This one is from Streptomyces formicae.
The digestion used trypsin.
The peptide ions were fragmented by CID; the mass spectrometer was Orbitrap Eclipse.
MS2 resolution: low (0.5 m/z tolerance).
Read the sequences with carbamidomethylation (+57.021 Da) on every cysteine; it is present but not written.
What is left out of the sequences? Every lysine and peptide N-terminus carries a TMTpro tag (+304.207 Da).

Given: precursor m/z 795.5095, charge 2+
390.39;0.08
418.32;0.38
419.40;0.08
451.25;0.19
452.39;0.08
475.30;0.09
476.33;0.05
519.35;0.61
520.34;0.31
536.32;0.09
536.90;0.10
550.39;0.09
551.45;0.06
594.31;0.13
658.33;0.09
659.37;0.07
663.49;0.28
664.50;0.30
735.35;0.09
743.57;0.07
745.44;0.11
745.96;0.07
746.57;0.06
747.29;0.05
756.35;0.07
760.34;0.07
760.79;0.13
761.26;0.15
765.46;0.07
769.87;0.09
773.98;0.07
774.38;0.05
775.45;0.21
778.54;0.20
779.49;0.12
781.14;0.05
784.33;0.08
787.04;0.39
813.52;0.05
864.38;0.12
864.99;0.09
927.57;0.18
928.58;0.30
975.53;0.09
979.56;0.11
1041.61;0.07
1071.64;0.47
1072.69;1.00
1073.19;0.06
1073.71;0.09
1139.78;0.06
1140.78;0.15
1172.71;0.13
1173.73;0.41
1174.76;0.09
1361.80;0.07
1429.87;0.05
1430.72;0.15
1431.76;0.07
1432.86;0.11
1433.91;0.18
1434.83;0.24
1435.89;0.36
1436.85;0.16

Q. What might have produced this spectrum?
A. LTPPVDLVK
Confidence: almost certain
Could also be: none

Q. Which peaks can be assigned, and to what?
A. 390.39 a1+ | 418.32 b1+ | 419.40 b1+ M+1 | 451.25 y1+ | 452.39 y1+ M+1 | 519.35 b2+ | 536.32 y7++ | 550.39 y2+ | 663.49 y3+ | 778.54 y4+ | 779.49 y4+ M+1 | 927.57 b6+ | 1071.64 y7+ | 1139.78 b8+ | 1172.71 y8+

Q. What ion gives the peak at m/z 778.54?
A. m/z 778.54 is labelled y4+, which refers to the last 4 residues (DLVK), charge 1+.

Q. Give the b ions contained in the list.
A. b1, b2, b6 and b8.

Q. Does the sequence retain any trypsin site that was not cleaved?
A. Zero missed sites.